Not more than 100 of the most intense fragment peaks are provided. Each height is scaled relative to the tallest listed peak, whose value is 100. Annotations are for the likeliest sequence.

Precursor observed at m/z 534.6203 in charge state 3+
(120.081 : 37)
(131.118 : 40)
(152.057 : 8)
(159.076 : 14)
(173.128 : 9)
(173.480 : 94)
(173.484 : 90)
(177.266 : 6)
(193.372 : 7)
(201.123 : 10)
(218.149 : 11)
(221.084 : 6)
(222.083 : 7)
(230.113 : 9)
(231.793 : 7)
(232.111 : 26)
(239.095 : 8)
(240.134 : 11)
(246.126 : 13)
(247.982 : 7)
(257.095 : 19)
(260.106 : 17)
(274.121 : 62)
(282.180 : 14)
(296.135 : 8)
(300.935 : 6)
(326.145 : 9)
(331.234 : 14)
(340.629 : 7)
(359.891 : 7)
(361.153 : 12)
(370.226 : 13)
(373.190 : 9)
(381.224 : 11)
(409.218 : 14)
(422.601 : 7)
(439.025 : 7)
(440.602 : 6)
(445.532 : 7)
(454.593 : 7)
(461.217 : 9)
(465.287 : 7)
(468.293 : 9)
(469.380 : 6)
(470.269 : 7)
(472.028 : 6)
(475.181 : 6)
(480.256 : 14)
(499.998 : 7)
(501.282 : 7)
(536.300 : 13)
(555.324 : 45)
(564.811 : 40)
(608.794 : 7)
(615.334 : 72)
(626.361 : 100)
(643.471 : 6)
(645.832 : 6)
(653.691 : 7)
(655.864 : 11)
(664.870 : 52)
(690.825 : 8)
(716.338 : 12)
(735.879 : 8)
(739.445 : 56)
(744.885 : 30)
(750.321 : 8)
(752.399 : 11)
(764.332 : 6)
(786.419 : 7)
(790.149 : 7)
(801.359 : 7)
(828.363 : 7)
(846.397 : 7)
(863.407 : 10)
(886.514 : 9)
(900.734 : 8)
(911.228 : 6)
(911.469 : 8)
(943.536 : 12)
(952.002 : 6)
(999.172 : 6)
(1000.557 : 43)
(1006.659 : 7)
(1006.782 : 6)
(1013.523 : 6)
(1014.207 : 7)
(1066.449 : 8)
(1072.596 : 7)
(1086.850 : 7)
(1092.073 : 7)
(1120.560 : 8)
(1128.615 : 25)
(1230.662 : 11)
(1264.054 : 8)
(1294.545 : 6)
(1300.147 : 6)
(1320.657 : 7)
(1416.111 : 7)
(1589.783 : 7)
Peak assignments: {"y2": 218.149, "y3": 331.234, "y4": 468.293, "y5": 555.324, "y6": 626.361, "y7": 739.445, "y7++": 370.226, "y8": 886.514, "y9": 943.536, "y10": 1000.557, "y11++": 536.300, "y12": 1128.615, "y12++": 564.811, "y13++": 615.334, "y14++": 664.870, "y15++": 744.885, "b2": 274.121, "b3": 373.190, "b8": 716.338, "b9": 863.407, "y2-NH3": 201.123, "y14-H2O++": 655.864, "y15-H2O++": 735.879, "a2": 246.126, "int. TG": 159.076, "int. TGA": 230.113, "int. C(cam)V-CO": 232.111, "int. C(cam)V": 260.106, "int. ASH": 296.135, "int. C(cam)VT": 361.153, "int. IASH": 409.218, "imm(F)": 120.081}
Candidate: IC(cam)VTGAGGFIASHLAK 99%
PTMs: carbamidomethylation on C2
Error: -0.3 ppm
Intensity explained: 53%
Backbone bonds with an ion: 14 of 15
Protein match: NAD-dependent epimerase/dehydratase domain-containing protein (CHLRE_01g019250v5, A8HPS2)
Protein positions: 32-47
Species: Chlamydomonas reinhardtii
Precursor neutral mass: 1600.839 Da
Stretches of unproven order: A15-K16

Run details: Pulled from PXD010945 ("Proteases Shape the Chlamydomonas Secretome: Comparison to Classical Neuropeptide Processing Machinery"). Organism of origin: Chlamydomonas reinhardtii. Enzyme used for proteolysis: trypsin. Acquisition: HCD on Orbitrap Fusion.